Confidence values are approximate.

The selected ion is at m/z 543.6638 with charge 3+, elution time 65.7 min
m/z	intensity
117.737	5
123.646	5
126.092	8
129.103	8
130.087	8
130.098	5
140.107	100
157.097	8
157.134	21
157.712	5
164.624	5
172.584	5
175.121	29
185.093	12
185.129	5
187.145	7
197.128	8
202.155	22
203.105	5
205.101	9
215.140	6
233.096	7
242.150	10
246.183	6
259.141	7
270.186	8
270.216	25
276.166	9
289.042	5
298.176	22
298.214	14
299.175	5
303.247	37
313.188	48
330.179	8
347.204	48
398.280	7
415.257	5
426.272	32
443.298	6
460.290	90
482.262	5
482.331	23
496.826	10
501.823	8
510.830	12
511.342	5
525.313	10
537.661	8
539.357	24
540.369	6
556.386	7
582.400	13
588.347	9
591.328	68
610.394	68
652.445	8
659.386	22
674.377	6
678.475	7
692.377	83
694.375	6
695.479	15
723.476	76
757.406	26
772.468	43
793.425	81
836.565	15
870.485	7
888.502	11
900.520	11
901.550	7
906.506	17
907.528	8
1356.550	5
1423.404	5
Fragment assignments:
mz,ion
460.29,y4
692.38,y6
793.43,y7
723.48,b6
591.33,y5
610.39,b5
313.19,K[Propionyl]GA internal
347.20,y3
426.27,LK[Propionyl]GA internal
175.12,y1
270.22,a2
539.36,b4
482.33,b3
157.13,a1
906.51,y8
695.48,a6
836.57,b7
298.21,b2
582.40,a5
510.83,b9-H2O²⁺
185.09,TT-H2O internal
888.50,y8-H2O
242.15,K[Propionyl]G internal
276.17,y2
205.10,TM-CO internal
197.13,LT-H2O internal
330.18,y3-NH3
270.19,b4²⁺
537.66,prec-H2O³⁺
233.10,TM internal
259.14,y2-NH3
187.15,LT-CO internal
674.38,y6-H2O
215.14,LT internal
203.11,TT internal
185.13,AI internal
Assignment: K[Propionyl]LK[Propionyl]GAILTTMLATR
How sure: medium, 65%
Other contenders: [Propionyl]-KLK[Propionyl]GAILTTMLATR, very low, 25%
Neutral mass: 1627.970 Da

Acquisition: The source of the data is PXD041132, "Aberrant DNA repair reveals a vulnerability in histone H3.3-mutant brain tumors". The biological material was derived from Homo sapiens. Sample details: strain: U2OS; material: cells (histone gel bands from total extract). Proteolytic enzyme: trypsin. Peptides were fragmented with HCD and the spectra were recorded on Q Exactive HF.